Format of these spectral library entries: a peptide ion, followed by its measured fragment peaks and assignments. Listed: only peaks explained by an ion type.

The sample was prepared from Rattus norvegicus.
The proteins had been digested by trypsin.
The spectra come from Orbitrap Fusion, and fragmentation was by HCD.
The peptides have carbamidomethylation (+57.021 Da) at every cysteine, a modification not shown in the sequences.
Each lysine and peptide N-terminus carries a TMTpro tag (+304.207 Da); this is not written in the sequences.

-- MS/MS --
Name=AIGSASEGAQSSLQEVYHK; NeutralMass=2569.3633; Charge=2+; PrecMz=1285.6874
m/z       intensità assegnazione
=============================
258.1082  4         internal QE
305.2144  34        whole tag
348.2565  22        a1
376.2516  100       b1
451.3199  73        y1
461.3412  9         a2
489.3354  54        b2
546.3574  16        b3
570.3690  7         y2-H2O
588.3788  88        y2
605.3938  7         a4
615.3773  4         b4-H2O
633.3887  26        b4
676.4299  9         a5
686.4144  8         b5-H2O
704.4261  34        b5
751.4417  54        y3
763.4641  6         a6
791.4589  20        b6
850.5095  20        y4
892.5074  6         a7
902.4890  7         b7-H2O
920.4998  30        b7
977.5240  11        b8
979.5520  17        y5
1020.5645 6         a9
1048.5579 14        b9
1089.6022 5         y6-H2O
1090.5873 5         y6-NH3
1107.6099 6         y6
1176.6145 11        b10
1263.6444 8         b11
1276.6819 9         precursor-H2O++
1307.7295 7         y8
1350.6808 6         b12
1394.7572 11        y9
1505.7827 7         y10-NH3
1650.8734 7         y12
1819.9259 8         b16
1937.9719 5         y15
Confidence: confident

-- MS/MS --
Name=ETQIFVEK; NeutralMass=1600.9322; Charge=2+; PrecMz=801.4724
m/z       intensità assegnazione
=============================
120.0809  5         imm F
230.1134  11        internal TQ
305.2143  33        whole tag
343.1975  9         internal TQI
406.2618  14        a1
434.2567  70        b1
451.3196  69        y1
507.3101  6         a2
535.3044  27        b2
562.3512  7         y2-H2O
580.3621  53        y2
635.3682  14        a3
645.3528  13        b3-H2O
663.3629  100       b3
679.4304  31        y3
748.4520  22        a4
776.4469  67        b4
792.4698  3         precursor-H2O++
826.4987  50        y4
895.5206  13        a5
906.4883  3         b5-NH3
923.5154  54        b5
939.5825  15        y5
994.5896  6         a6
1022.5834 38        b6
1067.6414 4         y6
1123.6307 3         a7
1151.6250 20        b7
1168.6895 14        y7
Confidence: confident

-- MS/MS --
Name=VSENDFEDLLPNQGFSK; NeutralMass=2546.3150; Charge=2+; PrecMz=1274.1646
m/z       intensità assegnazione
=============================
120.0808  17        imm F
212.1030  7         internal PN
244.0926  6         internal EN
305.2146  72        whole tag
340.1615  13        internal PNQ
376.2879  24        a1
404.2829  57        b1
451.3200  100       y1
491.3146  13        b2
538.3517  34        y2
620.3572  20        b3
685.4196  12        y3
742.4415  28        y4
849.4264  44        b5
853.4746  9         y5-NH3
870.4996  13        y5
1064.5724 11        y7-NH3
1081.5952 81        y7
1125.5328 10        b7
1194.6787 11        y8
1240.5643 48        b8
1353.6486 20        b9
1466.7336 14        b10
Confidence: confident